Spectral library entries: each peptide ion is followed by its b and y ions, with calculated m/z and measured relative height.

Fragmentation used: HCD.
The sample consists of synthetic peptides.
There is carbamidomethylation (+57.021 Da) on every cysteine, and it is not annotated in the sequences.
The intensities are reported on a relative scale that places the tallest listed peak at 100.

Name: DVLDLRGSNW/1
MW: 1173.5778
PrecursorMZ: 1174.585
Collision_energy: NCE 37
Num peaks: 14
205.0972 2 y1
215.1026 31 b2
319.1401 3 y2
328.1867 15 b3
443.2137 27 b4
463.1936 2 y4
556.2977 3 b5
619.2947 5 y5
712.3988 11 b6
732.3787 100 y6
847.4057 4 y7
856.4523 9 b8
970.4952 5 b9
1059.5582 18 y9

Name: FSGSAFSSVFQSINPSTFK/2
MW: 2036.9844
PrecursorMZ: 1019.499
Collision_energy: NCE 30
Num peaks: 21
147.1128 11 y1
235.1077 15 b2
292.1292 7 b3
294.1812 13 y2
379.1612 6 b4
395.2289 15 y3
450.1983 24 b5
482.2609 6 y4
579.3137 100 y5
597.2667 19 b6
684.2988 4 b7
693.3566 67 y6
806.4407 18 y7
870.3992 6 b9
893.4727 66 y8
1021.5313 33 y9
1168.5997 99 y10
1267.6681 26 y11
1354.7002 40 y12
1441.7322 52 y13
1588.8005 29 y14

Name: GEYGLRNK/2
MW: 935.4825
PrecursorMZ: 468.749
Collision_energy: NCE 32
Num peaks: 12
147.1128 50 y1
187.0713 26 b2
261.1557 5 y2
294.1848 7 y5^2
375.7165 53 y6^2
417.2568 9 y3
440.2378 8 y7^2
530.3409 14 y4
587.3624 100 y5
676.3413 5 b6
750.4257 74 y6
790.3842 9 b7

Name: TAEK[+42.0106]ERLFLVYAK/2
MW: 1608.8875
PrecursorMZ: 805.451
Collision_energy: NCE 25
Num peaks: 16
147.1128 36 y1
218.1499 41 y2
381.2133 76 y3
480.2816 21 y4
509.2718 7 b8^2
565.8138 44 b9^2
593.3657 5 y5
615.3481 54 b10^2
654.8873 15 y10^2
696.8797 19 b11^2
719.4086 9 y11^2
1017.5364 15 b8
1130.6205 36 b9
1229.6888 100 b10
1392.7522 44 b11
1463.7893 43 b12

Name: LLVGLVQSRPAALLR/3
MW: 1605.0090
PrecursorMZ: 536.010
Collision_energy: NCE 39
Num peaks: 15
175.1190 21 y1
227.1754 25 b2
288.2030 2 y2
383.2653 1 b4
401.2871 1 y3
442.2773 3 y8^2
472.3242 1 y4
506.3065 7 y9^2
555.8408 12 y10^2
612.3828 8 y11^2
640.4141 17 y6
640.8935 71 y12^2
690.4277 100 y13^2
746.9697 14 y14^2
1205.7365 3 b12

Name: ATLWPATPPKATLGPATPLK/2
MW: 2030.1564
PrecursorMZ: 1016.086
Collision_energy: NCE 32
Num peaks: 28
147.1128 11 y1
173.0921 7 b2
260.1969 6 y2
286.1761 20 b3
357.2496 64 y3
458.2973 9 y4
472.2554 51 b4
569.3082 9 b5
597.3663 1 y12^2
626.3872 11 y6
640.3453 4 b6
645.8926 49 y13^2
683.4086 19 y7
696.4165 12 y14^2
741.3930 13 b7
780.4614 100 y16^2
796.4927 7 y8
873.5011 20 y17^2
897.5404 8 y9
930.0431 1 y18^2
968.5775 8 y10
1096.6725 3 y11
1193.7252 13 y12
1290.7780 98 y13
1391.8257 9 y14
1462.8628 8 y15
1559.9155 48 y16
1674.9214 1 b17

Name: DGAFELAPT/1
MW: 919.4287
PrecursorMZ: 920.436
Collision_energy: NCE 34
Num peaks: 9
120.0655 2 y1
173.0557 17 b2
217.1183 83 y2
244.0928 100 b3
288.1554 14 y3
391.1612 35 b4
520.2038 52 b5
633.2878 16 b6
704.3250 5 b7

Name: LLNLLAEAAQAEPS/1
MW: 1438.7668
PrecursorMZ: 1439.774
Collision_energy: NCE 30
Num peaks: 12
203.1026 6 y2
227.1754 10 b2
341.2183 100 b3
454.3024 76 b4
567.3865 33 b5
638.4236 34 b6
767.4662 34 b7
838.5033 54 b8
909.5404 46 b9
1037.5990 17 b10
1108.6361 33 b11
1237.6787 4 b12

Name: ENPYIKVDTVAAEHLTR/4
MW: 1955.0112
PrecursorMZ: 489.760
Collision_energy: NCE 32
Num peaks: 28
175.1190 77 y1
244.0928 48 b2
263.6584 33 y4^2
276.1666 19 y2
328.1797 7 y5^2
363.6983 20 y6^2
389.2507 36 y3
399.2169 79 y7^2
447.2491 41 y12^3
448.7511 27 y8^2
484.9438 26 y13^3
499.2749 21 y9^2
526.3096 34 y4
539.2983 48 y14^3
556.7884 36 y10^2
571.6492 100 y15^3
606.3226 41 y11^2
655.3522 34 y5
670.3701 62 y12^2
726.3893 40 y6
726.9121 20 y13^2
784.3912 31 b14^2
797.4265 62 y7
808.4437 10 y14^2
896.4948 9 y8
997.5425 5 y9
1112.5695 9 y10
1211.6378 7 y11

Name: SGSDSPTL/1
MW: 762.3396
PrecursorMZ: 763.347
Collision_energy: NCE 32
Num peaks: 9
145.0608 3 b2
232.0928 4 b3
233.1496 17 y2
330.2024 100 y3
347.1198 7 b4
417.2344 12 y4
434.1518 13 b5
531.2045 4 b6
632.2522 4 b7